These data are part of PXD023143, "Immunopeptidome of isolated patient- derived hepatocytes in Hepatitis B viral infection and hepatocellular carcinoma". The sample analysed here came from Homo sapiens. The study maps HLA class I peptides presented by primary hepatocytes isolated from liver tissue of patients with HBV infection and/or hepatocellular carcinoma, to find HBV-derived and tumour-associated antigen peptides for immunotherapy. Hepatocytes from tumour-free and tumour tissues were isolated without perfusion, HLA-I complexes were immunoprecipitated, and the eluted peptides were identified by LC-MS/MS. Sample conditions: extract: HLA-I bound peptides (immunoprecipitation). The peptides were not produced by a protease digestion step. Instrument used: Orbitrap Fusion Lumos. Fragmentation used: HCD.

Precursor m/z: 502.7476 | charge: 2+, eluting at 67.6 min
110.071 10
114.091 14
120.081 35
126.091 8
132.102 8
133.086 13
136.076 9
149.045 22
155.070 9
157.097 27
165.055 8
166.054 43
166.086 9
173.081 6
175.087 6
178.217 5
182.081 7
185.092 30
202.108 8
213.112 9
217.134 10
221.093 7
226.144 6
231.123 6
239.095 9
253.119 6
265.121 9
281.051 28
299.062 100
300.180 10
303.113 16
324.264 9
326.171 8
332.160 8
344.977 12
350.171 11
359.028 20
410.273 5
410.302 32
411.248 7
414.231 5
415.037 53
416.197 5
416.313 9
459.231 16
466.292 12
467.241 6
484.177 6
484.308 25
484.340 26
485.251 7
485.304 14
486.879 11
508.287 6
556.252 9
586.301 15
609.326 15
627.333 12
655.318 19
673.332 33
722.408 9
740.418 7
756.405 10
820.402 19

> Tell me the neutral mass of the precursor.
Take the m/z, subtract 1.00728, multiply what remains by 2, and you get 1003.481 Da.

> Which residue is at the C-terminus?
M (methionine).

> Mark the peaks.
166.054 y_1 +M(ox), 303.113 y_2 +H, 416.197 y_3 +L, 586.301 y_5 +GL, 673.332 y_6 +S, 820.402 y_7 +F, 459.231 y_8^2 +P, 185.092 b_2 +SP, 332.160 b_3 +F, 655.318 y_6-18, 756.405 y_7-64, 157.097 a_2, 110.071 H immonium, 120.081 F immonium

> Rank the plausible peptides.
SPFSGLLHM(ox) [0.99]

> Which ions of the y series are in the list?
y1, y2, y3, y5, y6, y7 and y8.

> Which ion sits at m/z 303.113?
The m/z 303.113 peak is y_2, meaning the last 2 residues (HM), charge 1+.